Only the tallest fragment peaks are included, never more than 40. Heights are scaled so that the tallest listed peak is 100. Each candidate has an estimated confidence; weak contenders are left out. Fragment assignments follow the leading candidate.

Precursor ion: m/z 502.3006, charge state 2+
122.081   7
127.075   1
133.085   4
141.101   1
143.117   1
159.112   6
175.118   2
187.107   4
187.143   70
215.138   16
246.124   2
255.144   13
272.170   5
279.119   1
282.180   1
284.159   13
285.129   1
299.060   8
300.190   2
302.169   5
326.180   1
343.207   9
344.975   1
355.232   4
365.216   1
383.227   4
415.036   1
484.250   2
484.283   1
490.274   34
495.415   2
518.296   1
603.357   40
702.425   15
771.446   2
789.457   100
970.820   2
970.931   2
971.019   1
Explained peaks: 175.118 y1 +R, 272.170 y2 +P, 343.207 y3 +A, 490.274 y4 +F, 603.357 y5 +L, 702.425 y6 +V, 789.457 y7 +S, 215.138 b2 +TL, 302.169 b3 +S, 255.144 y2-NH3, 326.180 y3-NH3, 771.446 y7-H2O, 284.159 b3-H2O, 383.227 b4-H2O, 187.143 a2, 159.112 int(SV-CO), 187.107 int(SV), 282.180 int(LSV-H2O), 300.190 int(LSV)
Assignment: TLSVLFAPR [0.99]
Theoretical neutral mass: 1002.5862 Da
Precursor mass error: +0.4 ppm
Share of listed intensity explained: 88%
Backbone bonds with an ion: 7 of 8
Organism: Spironucleus salmonicida
Order not fixed by the main ion series: T1-L2

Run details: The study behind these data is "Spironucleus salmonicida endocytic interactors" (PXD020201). The sample originates from Spironucleus salmonicida. Conditions of this sample: extract: native anti-HA co-immunoprecipitation eluate. The proteins underwent trypsin digestion. Source instrument: Orbitrap Fusion Lumos.